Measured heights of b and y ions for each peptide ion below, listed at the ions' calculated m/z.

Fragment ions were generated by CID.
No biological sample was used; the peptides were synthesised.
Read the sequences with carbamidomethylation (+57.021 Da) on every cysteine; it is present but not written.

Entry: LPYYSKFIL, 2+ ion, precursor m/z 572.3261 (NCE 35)
- 211.144 (5) (b2)
- 245.186 (2) (y2)
- 260.678 (6) (y4 2+)
- 374.207 (5) (b3)
- 450.237 (9) (b7 2+)
- 467.258 (9) (y7 2+)
- 506.779 (29) (b8 2+)
- 515.784 (100) (y8 2+)
- 520.349 (3) (y4)
- 537.271 (5) (b4)
- 607.381 (14) (y5)
- 624.303 (2) (b5)
- 752.398 (6) (b6)
- 770.445 (15) (y6)
- 899.466 (9) (b7)
- 933.508 (22) (y7)
- 1012.550 (11) (b8)
- 1030.561 (4) (y8)

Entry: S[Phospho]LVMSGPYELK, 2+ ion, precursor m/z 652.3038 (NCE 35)
- 260.197 (6) (y2)
- 281.090 (4) (b2)
- 380.158 (83) (b3)
- 389.239 (3) (y3)
- 511.199 (12) (b4)
- 512.263 (11) (y9 2+)
- 598.231 (8) (b5)
- 706.377 (39) (y6)
- 793.409 (55) (y7)
- 924.450 (100) (y8)
- 1023.518 (10) (y9)
- 1044.411 (6) (b9)
- 1157.495 (3) (b10)

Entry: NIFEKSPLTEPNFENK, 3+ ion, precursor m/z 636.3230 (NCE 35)
- 228.134 (4) (b2)
- 374.685 (4) (y6 2+)
- 375.203 (4) (b3)
- 408.716 (2) (b7 2+)
- 465.258 (2) (b8 2+)
- 489.730 (2) (y8 2+)
- 504.245 (2) (b4)
- 515.782 (1) (b9 2+)
- 537.267 (2) (y4)
- 580.303 (7) (b10 2+)
- 594.798 (2) (y10 2+)
- 628.830 (2) (b11 2+)
- 702.362 (3) (y12 2+)
- 719.372 (1) (b6)
- 748.362 (13) (y6)
- 759.385 (1) (b13 2+)
- 766.883 (5) (y13 2+)
- 823.907 (3) (b14 2+)
- 840.417 (100) (y14 2+)
- 877.405 (2) (y7)
- 880.928 (3) (b15 2+)
- 929.509 (2) (b8)
- 978.453 (3) (y8)
- 1159.599 (1) (b10)

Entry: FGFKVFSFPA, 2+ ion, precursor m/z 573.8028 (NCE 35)
- 187.108 (29) (y2)
- 334.176 (7) (y3)
- 421.208 (2) (y4)
- 471.758 (2) (y8 2+)
- 480.261 (5) (b4)
- 480.753 (1) (b8 2+)
- 529.279 (16) (b9 2+)
- 667.345 (2) (y6)
- 726.397 (10) (b6)
- 795.440 (3) (y7)
- 813.429 (9) (b7)
- 942.508 (5) (y8)
- 960.498 (100) (b8)

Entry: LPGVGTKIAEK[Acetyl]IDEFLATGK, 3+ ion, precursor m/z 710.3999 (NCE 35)
- 204.134 (2) (y2)
- 268.166 (3) (b3)
- 305.182 (7) (y3)
- 367.234 (7) (b4)
- 376.219 (10) (y4)
- 424.255 (2) (b5)
- 440.724 (2) (y8 2+)
- 483.785 (5) (b10 2+)
- 489.303 (8) (y5)
- 497.266 (3) (y9 2+)
- 525.303 (3) (b6)
- 568.837 (23) (b11 2+)
- 582.319 (10) (y10 2+)
- 625.379 (25) (b12 2+)
- 636.372 (13) (y6)
- 646.840 (5) (y11 2+)
- 653.398 (8) (b7)
- 682.359 (12) (y12 2+)
- 682.893 (35) (b13 2+)
- 738.901 (3) (y13 2+)
- 747.414 (8) (b14 2+)
- 765.414 (17) (y7)
- 766.482 (12) (b8)
- 802.948 (5) (y14 2+)
- 820.948 (5) (b15 2+)
- 837.519 (7) (b9)
- 853.472 (13) (y15 2+)
- 877.490 (8) (b16 2+)
- 880.441 (67) (y8)
- 881.983 (70) (y16 2+)
- 913.009 (3) (b17 2+)
- 931.517 (12) (y17 2+)
- 960.028 (100) (y18 2+)
- 963.533 (3) (b18 2+)
- 966.562 (10) (b10)
- 992.044 (3) (b19 2+)
- 993.525 (30) (y9)
- 1008.554 (27) (y19 2+)
- 1136.667 (5) (b11)
- 1163.631 (5) (y10)
- 1249.751 (2) (b12)
- 1292.673 (2) (y11)
- 1363.710 (3) (y12)
- 1364.778 (2) (b13)

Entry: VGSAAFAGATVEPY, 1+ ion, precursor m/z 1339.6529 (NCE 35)
- 604.309 (4) (b7)
- 608.293 (1) (y5)
- 661.330 (3) (b8)
- 679.330 (3) (y6)
- 732.367 (12) (b9)
- 736.351 (3) (y7)
- 807.388 (6) (y8)
- 833.415 (9) (b10)
- 932.484 (21) (b11)
- 954.457 (6) (y9)
- 1025.494 (34) (y10)
- 1061.526 (100) (b12)
- 1158.579 (16) (b13)

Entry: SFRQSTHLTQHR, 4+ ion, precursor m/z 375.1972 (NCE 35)
- 156.593 (12) (y2 2+)
- 175.119 (24) (y1)
- 196.108 (4) (b3 2+)
- 235.108 (6) (b2)
- 260.137 (6) (b4 2+)
- 264.481 (14) (y6 3+)
- 271.146 (6) (y4 2+)
- 298.163 (6) (y7 3+)
- 303.653 (4) (b5 2+)
- 312.178 (61) (y2)
- 319.835 (12) (b8 3+)
- 327.688 (25) (y5 2+)
- 353.517 (100) (b9 3+)
- 354.177 (14) (b6 2+)
- 369.860 (8) (y9 3+)
- 391.209 (6) (b3)
- 396.217 (51) (y6 2+)
- 422.707 (98) (b7 2+)
- 440.236 (18) (y3)
- 441.890 (16) (b11 3+)
- 446.741 (12) (y7 2+)
- 470.916 (63) (y11 3+)
- 479.249 (10) (b8 2+)
- 490.257 (10) (y8 2+)
- 519.267 (6) (b4)
- 529.773 (16) (b9 2+)
- 541.284 (20) (y4)
- 593.802 (8) (b10 2+)
- 606.299 (4) (b5)
- 654.368 (8) (y5)
- 707.347 (4) (b6)

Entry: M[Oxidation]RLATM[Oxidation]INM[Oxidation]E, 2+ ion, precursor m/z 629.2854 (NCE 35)
- 295.096 (14) (y2)
- 304.144 (6) (b2)
- 409.139 (42) (y3)
- 417.228 (7) (b3)
- 482.241 (7) (b8 2+)
- 488.265 (28) (b4)
- 522.223 (20) (y4)
- 555.759 (100) (b9 2+)
- 589.313 (25) (b5)
- 669.258 (10) (y5)
- 736.348 (23) (b6)
- 770.306 (22) (y6)
- 841.343 (5) (y7)
- 849.432 (63) (b7)
- 954.427 (9) (y8)
- 963.475 (31) (b8)

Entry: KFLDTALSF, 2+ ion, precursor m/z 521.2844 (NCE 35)
- 166.086 (26) (y1)
- 253.118 (62) (y2)
- 276.171 (2) (b2)
- 366.202 (8) (y3)
- 389.255 (13) (b3)
- 395.229 (3) (b7 2+)
- 437.239 (6) (y4)
- 438.745 (25) (b8 2+)
- 504.282 (19) (b4)
- 538.287 (5) (y5)
- 605.329 (10) (b5)
- 653.314 (10) (y6)
- 676.366 (21) (b6)
- 766.398 (3) (y7)
- 789.451 (100) (b7)
- 876.483 (72) (b8)